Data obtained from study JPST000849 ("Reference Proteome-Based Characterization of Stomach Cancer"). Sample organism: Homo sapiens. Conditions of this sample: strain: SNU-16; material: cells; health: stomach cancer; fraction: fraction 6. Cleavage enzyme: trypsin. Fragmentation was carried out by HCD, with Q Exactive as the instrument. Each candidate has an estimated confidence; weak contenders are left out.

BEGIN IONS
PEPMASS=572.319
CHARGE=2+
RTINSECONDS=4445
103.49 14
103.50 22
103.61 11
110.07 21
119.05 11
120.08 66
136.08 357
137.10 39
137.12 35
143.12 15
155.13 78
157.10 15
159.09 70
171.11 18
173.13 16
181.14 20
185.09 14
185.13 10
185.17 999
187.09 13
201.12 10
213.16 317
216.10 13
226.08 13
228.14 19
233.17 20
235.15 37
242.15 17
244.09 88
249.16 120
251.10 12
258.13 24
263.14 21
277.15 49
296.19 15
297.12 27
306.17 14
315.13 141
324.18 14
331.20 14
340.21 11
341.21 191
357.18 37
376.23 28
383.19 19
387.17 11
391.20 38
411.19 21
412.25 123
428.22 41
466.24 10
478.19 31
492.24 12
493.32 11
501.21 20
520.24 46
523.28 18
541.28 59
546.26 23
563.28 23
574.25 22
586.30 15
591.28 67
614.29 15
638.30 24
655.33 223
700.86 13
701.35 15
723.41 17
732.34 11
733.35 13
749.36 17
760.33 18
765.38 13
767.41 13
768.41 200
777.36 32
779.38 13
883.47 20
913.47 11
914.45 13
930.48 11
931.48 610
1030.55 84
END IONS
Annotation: 155.13 is y(1)+ +K[Label:13C(6)15N(2)], 341.21 is y(2)+ +W, 412.25 is y(3)+ +A, 541.28 is y(4)+ +E, 655.33 is y(5)+ +N, 768.41 is y(6)+ +L, 931.48 is y(7)+ +Y, 466.24 is y(7)++, 1030.55 is y(8)+ +V, 213.16 is b(2)+ +LV, 376.23 is b(3)+ +Y, 137.12 is y(1)-H2O+, 324.18 is y(2)-NH3+, 523.28 is y(4)-H2O+, 638.30 is y(5)-NH3+, 913.47 is y(7)-H2O+, 914.45 is y(7)-NH3+, 185.17 is a(2)+, 216.10 is int. NE-CO, 226.08 is int. NE-H2O, 228.14 is int. LN, 235.15 is int. VY-CO, 244.09 is int. NE, 249.16 is int. YL-CO, 258.13 is int. AW, 263.14 is int. VY, 277.15 is int. YL, 297.12 is int. NEA-H2O, 315.13 is int. NEA, 357.18 is int. LNE, 387.17 is int. EAW, 391.20 is int. YLN, 428.22 is int. LNEA, 501.21 is int. NEAW, 520.24 is int. YLNE, 136.08 is Imm-Y, 159.09 is Imm-W
Shortlist:
- LVYLNEAWK[Label:13C(6)15N(2)] | near certain
Share of listed intensity explained: 83%
Backbone bonds with an ion: 8 of 8
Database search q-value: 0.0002
Protein's organism: Homo sapiens